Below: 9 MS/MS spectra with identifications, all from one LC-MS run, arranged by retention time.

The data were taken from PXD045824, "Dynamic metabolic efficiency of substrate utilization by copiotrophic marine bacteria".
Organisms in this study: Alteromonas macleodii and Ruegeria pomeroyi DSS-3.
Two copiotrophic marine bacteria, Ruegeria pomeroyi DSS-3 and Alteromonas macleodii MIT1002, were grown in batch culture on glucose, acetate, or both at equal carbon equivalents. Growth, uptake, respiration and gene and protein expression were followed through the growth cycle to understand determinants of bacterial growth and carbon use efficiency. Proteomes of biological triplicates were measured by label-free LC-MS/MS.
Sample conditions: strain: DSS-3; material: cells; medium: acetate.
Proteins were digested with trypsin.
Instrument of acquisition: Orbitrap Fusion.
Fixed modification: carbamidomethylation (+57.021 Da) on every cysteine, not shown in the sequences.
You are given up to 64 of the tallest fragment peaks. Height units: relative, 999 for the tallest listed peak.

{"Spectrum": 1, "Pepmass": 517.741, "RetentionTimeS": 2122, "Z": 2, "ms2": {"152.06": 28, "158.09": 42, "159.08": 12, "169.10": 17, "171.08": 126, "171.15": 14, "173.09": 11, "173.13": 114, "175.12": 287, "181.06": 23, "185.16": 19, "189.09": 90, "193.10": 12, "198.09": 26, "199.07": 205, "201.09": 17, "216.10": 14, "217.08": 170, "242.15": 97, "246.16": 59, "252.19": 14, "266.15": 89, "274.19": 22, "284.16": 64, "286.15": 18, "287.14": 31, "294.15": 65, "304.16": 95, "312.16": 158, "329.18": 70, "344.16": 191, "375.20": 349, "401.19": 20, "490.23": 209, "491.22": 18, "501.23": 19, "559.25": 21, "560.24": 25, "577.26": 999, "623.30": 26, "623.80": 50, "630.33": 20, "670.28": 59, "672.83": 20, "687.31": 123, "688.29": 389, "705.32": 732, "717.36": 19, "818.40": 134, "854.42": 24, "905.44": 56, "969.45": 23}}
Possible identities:
* ESIQSDAER: 0.99
Matched peaks:
y(5)+ 577.26
y(6)+ 705.32
y(6)-NH3+ 688.29
y(3)+ 375.20
y(1)+ 175.12
y(4)+ 490.23
b(2)-H2O+ 199.07
y(6)-H2O++ 344.16
b(2)+ 217.08
b(3)-H2O+ 312.16
y(7)+ 818.40
y(6)-H2O+ 687.31
int. IQ 242.15
y(2)+ 304.16
a(2)+ 189.09
int. SIQ 329.18
y(8)+ 905.44
y(1)-NH3+ 158.09
y(2)-NH3+ 287.14
int. QS-H2O 198.09
y(5)-NH3+ 560.24
y(5)-H2O+ 559.25
y(7)-NH3++ 401.19
y(2)-H2O+ 286.15
int. AE 201.09
int. QS 216.10
int. AE-CO 173.09
Likely also present: VLAYHDHSGAGAQAR/3 at m/z 518.26, with y(2)+ 246.16, y(7)+ 630.33, y(8)+ 717.36, y(9)+ 854.42, y(10)+ 969.45

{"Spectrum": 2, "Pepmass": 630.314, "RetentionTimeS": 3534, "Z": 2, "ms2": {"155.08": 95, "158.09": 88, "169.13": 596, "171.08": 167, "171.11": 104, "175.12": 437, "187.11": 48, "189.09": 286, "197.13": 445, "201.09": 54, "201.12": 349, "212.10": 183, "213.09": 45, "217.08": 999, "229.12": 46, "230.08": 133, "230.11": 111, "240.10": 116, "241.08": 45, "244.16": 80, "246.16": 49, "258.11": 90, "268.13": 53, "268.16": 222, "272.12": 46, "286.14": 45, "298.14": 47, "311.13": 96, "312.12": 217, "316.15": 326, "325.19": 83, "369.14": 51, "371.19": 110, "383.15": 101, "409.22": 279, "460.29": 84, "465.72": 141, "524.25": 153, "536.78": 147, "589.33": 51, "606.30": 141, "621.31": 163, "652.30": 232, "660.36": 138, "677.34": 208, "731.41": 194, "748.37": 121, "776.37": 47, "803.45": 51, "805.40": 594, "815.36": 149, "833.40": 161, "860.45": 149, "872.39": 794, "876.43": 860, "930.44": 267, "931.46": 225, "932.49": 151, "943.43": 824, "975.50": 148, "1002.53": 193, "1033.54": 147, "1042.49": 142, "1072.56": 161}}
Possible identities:
* QEAAEAAEATLR: 0.99
Matched peaks:
y(1)+ 175.12
b(3)-NH3+ 312.12
y(7)+ 731.41
y(10)+ 1002.53
parent-H2O++ 621.31
y(8)+ 860.45
y(6)+ 660.36
b(2)-H2O+ 240.10
a(2)+ 230.11
b(4)-NH3+ 383.15
b(3)-H2O+ 311.13
b(2)+ 258.11
y(1)-NH3+ 158.09
y(4)+ 460.29
y(5)+ 589.33
b(2)-NH3+ 241.08
Likely also present: TDVAGYQDYAR/2 at m/z 629.79, with b(2)+ 217.08, y(2)+ 246.16, b(3)+ 316.15, y(3)+ 409.22, y(4)+ 524.25, y(5)+ 652.30, y(7)+ 872.39, y(8)+ 943.43, y(9)+ 1042.49

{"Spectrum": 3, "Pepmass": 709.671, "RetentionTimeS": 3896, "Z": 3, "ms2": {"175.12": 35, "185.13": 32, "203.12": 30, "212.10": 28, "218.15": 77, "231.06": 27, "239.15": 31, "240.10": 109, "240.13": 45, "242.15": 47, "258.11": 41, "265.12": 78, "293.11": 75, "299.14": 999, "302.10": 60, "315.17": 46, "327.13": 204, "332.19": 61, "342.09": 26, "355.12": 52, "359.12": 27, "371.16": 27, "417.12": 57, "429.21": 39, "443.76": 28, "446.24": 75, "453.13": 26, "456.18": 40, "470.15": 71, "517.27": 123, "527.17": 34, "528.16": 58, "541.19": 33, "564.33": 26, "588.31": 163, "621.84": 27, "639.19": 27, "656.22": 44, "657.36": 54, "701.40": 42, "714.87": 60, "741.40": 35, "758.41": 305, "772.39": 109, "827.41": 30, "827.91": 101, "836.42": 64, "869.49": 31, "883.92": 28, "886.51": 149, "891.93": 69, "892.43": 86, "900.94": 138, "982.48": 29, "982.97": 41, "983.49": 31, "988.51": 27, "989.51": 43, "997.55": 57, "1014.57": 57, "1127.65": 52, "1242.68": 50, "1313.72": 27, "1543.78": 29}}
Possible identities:
* YYEQDDADLQKGLAANNAK: 0.99
Matched peaks:
a(2)+ 299.14
y(8)+ 758.41
b(2)+ 327.13
y(6)+ 588.31
y(9)+ 886.51
y(17)++ 900.94
y(5)+ 517.27
y(15)++ 772.39
int. EQ-H2O 240.10
y(16)-NH3++ 827.91
y(17)-NH3++ 892.43
int. YE-CO 265.12
y(2)+ 218.15
int. YE 293.11
y(4)+ 446.24
y(17)-H2O++ 891.93
y(16)++ 836.42
y(3)+ 332.19
y(14)++ 714.87
int. DDA 302.10
y(10)+ 1014.57
y(10)-NH3+ 997.55
int. DDAD 417.12
y(13)++ 657.36
y(11)+ 1127.65
y(12)+ 1242.68
int. LQ 242.15
y(3)-NH3+ 315.17
y(7)+ 701.40
int. EQ 258.11
y(18)++ 13C 982.97
b(3)+ 456.18
y(4)-NH3+ 429.21
int. LA 185.13
y(9)-NH3+ 869.49
y(16)-H2O++ 827.41
y(18)++ 982.48
y(15)+ 1543.78
y(9)++ 443.76
y(13)+ 1313.72
int. QDD 359.12
int. AANN 371.16
int. DD 231.06
y(12)++ 621.84
y(11)++ 564.33

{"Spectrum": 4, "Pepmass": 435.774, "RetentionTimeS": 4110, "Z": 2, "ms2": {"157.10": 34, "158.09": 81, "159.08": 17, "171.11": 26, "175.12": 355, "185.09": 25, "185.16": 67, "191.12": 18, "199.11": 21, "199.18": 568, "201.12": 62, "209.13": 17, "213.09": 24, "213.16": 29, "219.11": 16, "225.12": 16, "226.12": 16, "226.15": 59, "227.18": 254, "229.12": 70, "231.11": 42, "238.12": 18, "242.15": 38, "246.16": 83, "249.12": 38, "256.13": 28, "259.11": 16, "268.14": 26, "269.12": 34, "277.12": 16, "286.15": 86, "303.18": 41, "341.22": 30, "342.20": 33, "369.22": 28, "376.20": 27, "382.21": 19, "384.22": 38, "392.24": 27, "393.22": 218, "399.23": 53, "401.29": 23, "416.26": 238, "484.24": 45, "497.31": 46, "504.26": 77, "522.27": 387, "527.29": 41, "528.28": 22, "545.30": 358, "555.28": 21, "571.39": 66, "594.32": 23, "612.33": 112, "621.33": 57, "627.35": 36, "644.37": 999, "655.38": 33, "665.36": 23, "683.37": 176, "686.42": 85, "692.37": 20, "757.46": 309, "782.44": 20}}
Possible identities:
* ILVELQR: 0.99
Matched peaks:
y(5)+ 644.37
a(2)+ 199.18
y(4)+ 545.30
y(1)+ 175.12
y(6)+ 757.46
b(2)+ 227.18
y(3)+ 416.26
y(2)-NH3+ 286.15
y(1)-NH3+ 158.09
int. VE 229.12
int. LV-CO 185.16
int. VE-CO 201.12
y(3)-NH3+ 399.23
y(4)-H2O+ 527.29
y(2)+ 303.18
int. LQ 242.15
y(5)-NH3+ 627.35
int. LVE 342.20
int. LV 213.16
y(4)-NH3+ 528.28
Likely also present: KPTGIDAVEFAR/3 at m/z 435.24, with b(2)+ 226.15, y(2)+ 246.16, b(4)+ 384.22, y(3)+ 393.22, b(5)+ 497.31, y(4)+ 522.27, b(6)+ 612.33, y(5)+ 621.33, b(7)+ 683.37, y(6)+ 692.37, b(8)+ 782.44

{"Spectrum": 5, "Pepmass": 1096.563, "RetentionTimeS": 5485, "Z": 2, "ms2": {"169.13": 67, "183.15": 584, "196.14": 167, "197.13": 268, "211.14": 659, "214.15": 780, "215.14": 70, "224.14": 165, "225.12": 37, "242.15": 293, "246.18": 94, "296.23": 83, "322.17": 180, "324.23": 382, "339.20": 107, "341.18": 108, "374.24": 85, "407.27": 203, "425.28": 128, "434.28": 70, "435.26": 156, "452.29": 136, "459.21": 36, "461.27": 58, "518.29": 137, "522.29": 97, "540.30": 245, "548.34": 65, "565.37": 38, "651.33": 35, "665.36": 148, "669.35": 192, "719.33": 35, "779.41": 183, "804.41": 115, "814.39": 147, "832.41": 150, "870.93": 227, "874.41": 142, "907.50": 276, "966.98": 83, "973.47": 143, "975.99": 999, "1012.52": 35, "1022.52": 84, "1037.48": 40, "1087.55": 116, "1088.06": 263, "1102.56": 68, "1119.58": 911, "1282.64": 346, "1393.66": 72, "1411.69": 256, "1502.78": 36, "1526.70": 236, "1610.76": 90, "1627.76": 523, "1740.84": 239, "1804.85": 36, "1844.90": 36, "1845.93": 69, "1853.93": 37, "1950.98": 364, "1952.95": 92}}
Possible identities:
* QIPIITDEYPDKNFGSGAVK: 0.99
Matched peaks:
y(18)++ 975.99
y(11)+ 1119.58
a(2)+ 214.15
int. IP 211.14
int. IP-CO 183.15
y(15)+ 1627.76
int. IPI 324.23
y(18)+ 1950.98
y(12)+ 1282.64
b(2)+ 242.15
y(9)+ 907.50
int. IT-H2O 197.13
parent-NH3++ 1088.06
y(13)+ 1411.69
int. PIITD 540.30
y(16)+ 1740.84
y(14)+ 1526.70
y(16)++ 870.93
int. PIITDE 669.35
y(8)+ 779.41
b(3)-NH3+ 322.17
b(2)-H2O+ 224.14
b(4)-NH3+ 435.26
y(7)+ 665.36
y(15)++ 814.39
y(6)+ 518.29
b(4)+ 452.29
int. PIIT 425.28
int. PDK 341.18
b(3)+ 339.20
y(2)+ 246.18
y(4)+ 374.24
y(10)+ 1022.52
y(18)-H2O++ 966.98
y(13)-H2O+ 1393.66
b(4)-H2O+ 434.28
int. IT 215.14
b(5)-NH3+ 548.34
y(5)+ 461.27
b(5)+ 565.37
b(2)-NH3+ 225.12
y(17)+ 1853.93
int. ITDE 459.21

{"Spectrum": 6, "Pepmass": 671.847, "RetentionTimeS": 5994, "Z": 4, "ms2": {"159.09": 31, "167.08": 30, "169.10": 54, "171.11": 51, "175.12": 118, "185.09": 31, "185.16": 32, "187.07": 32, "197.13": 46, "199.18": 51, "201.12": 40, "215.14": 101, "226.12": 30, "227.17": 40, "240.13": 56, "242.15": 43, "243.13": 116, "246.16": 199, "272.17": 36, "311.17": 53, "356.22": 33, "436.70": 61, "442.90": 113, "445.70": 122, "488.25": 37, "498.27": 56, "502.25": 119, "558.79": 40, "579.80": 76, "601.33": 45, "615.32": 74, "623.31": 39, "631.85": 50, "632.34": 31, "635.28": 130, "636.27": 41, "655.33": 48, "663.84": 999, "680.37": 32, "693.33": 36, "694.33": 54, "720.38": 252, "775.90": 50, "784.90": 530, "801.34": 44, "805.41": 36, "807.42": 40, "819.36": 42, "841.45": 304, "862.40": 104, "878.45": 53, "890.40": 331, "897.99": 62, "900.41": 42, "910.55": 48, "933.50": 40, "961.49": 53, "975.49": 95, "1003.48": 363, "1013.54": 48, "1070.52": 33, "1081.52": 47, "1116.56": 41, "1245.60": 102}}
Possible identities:
* YREGEPSALIELPAAAVEREQEAR: 0.90
Matched peaks:
y(12)++ 663.84
y(14)++ 784.90
b(9)+ 1003.48
b(8)+ 890.40
y(15)++ 841.45
y(13)++ 720.38
y(2)+ 246.16
b(5)+ 635.28
b(8)++ 445.70
b(9)++ 502.25
y(1)+ 175.12
int. IE 243.13
y(12)+++ 442.90
a(8)+ 862.40
b(11)+ 1245.60
int. IE-CO 215.14
a(9)+ 975.49
y(10)++ 579.80
y(11)++ 615.32
y(16)++ 897.99
b(8)-H2O++ 436.70
int. PAA 240.13
int. PA 169.10
int. PAAA 311.17
int. AV 171.11
int. LI-CO 199.18
y(14)-H2O++ 775.90
y(12)-NH3++ 655.33
int. AAV 242.15
b(7)+ 819.36
y(7)-NH3+ 900.41
b(10)+ 1116.56
y(17)++ 933.50
b(10)++ 558.79
int. LI 227.17
b(11)++ 623.31
int. LIE 356.22
y(9)-NH3+ 1070.52
int. EG 187.07
int. PS 185.09
int. PS-H2O 167.08

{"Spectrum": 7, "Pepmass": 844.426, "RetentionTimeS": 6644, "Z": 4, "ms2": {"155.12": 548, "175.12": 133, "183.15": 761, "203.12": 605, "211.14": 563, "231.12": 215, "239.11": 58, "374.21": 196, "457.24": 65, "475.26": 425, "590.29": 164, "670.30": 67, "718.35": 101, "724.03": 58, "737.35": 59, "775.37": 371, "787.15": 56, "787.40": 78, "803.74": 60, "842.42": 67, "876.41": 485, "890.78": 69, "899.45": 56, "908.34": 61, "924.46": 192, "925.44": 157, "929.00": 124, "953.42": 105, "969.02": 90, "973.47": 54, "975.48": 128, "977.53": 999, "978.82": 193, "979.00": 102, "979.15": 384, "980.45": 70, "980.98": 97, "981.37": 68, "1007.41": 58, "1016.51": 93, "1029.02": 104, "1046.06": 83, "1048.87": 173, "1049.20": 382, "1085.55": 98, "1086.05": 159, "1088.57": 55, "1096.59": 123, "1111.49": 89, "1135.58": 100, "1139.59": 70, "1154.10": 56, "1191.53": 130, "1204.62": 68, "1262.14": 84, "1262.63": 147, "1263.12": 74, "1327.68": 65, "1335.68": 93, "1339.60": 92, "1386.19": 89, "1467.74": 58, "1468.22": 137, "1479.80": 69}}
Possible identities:
* VMPLYTFDTDTHPPIRYPAALVTGQDSAAAR: 0.99
Matched peaks:
y(19)++ 977.53
int. PL-CO 183.15
a(2)+ 203.12
int. PL 211.14
y(9)+ 876.41
y(5)+ 475.26
y(27)+++ 13C 979.15
y(29)+++ 13C 1049.20
y(8)+ 775.37
b(2)+ 231.12
int. PLY 374.21
y(27)+++ 978.82
y(26)+++ 924.46
y(29)+++ 1048.87
y(6)+ 590.29
y(1)+ 175.12
y(10)+ 975.48
y(18)++ 929.00
y(21)++ 1096.59
y(7)+ 718.35
y(25)++ 1335.68
y(28)+++ 1016.51
y(19)-NH3++ 969.02
y(26)++ 1386.19
y(24)++ 1262.14
y(20)++ 1046.06
y(25)+++ 890.78
y(23)++ 1204.62
y(5)-H2O+ 457.24
y(14)+ 1327.68
int. PLYTFD 737.35
int. TH 239.11
y(27)++ 1467.74
y(22)++ 1154.10
y(11)+ 1088.57

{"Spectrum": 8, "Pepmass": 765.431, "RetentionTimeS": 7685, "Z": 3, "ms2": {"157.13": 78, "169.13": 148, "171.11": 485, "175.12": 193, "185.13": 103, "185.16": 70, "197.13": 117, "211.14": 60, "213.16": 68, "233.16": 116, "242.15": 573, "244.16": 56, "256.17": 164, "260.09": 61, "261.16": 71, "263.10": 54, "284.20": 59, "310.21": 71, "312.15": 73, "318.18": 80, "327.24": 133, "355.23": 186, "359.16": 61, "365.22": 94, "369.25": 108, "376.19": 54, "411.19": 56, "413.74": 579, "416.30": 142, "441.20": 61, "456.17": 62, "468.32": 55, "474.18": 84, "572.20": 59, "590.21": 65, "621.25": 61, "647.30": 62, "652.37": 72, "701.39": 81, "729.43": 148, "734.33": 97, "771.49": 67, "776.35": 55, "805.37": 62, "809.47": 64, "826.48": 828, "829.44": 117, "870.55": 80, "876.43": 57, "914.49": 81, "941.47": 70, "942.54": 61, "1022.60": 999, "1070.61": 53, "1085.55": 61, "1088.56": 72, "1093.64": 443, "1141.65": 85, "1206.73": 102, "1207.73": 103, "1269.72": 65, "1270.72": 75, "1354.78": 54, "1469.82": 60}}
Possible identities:
* VAALLSGDVDFIAPVPPTDLKR: 0.99
Matched peaks:
y(9)+ 1022.60
y(7)++ 413.74
b(3)+ 242.15
b(2)+ 171.11
y(10)+ 1093.64
y(1)+ 175.12
b(4)+ 355.23
int. AAL 256.17
y(6)+ 729.43
int. PV-CO 169.13
y(3)+ 416.30
a(4)+ 327.24
int. PV 197.13
int. FI-CO 233.16
int. AALL 369.25
y(11)+ 13C 1207.73
int. AL 185.13
y(11)+ 1206.73
y(6)++ 365.22
int. AL-CO 157.13
int. PPTDLK 652.37
b(11)+ 1088.56
int. FI 261.16
int. SGD 260.09
int. SGDV 359.16
int. PPTD 411.19
b(5)+ 468.32
int. DF 263.10
int. DFI 376.19

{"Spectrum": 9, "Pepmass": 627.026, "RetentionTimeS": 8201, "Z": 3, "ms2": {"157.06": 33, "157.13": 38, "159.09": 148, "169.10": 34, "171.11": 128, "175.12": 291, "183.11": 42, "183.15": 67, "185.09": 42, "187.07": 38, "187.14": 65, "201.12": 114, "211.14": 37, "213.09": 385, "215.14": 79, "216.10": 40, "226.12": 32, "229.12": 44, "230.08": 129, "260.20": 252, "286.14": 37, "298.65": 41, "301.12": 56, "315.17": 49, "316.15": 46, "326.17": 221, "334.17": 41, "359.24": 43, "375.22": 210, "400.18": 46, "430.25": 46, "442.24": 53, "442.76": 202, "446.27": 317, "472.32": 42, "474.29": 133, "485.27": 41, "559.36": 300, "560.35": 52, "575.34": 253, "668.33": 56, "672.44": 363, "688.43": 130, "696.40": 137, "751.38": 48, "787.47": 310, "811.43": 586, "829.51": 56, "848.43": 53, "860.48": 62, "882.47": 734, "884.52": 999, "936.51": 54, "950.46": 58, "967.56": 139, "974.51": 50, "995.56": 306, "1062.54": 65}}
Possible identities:
* TRLPIDDALPDLISALR: 0.99
Matched peaks:
y(8)+ 884.52
b(8)+ 882.47
b(7)+ 811.43
int. PD 213.09
y(6)+ 672.44
y(4)+ 446.27
y(7)+ 787.47
b(9)+ 995.56
y(5)+ 559.36
y(1)+ 175.12
int. PID 326.17
y(8)++ 442.76
a(9)+ 967.56
b(6)+ 696.40
int. IS 201.12
int. LP-CO 183.15
int. ID 229.12
y(3)+ 359.24
int. PD-CO 185.09
int. IS-H2O 183.11
int. DA 187.07
int. LP 211.14
Likely also present: VADNITAMSDGNLTVDLK/3 at m/z 626.32, with b(2)+ 171.11, y(2)+ 260.20, b(3)+ 286.14, y(3)+ 375.22, b(4)+ 400.18, y(4)+ 474.29, y(5)+ 575.34, y(6)+ 688.43, y(9)+ 974.51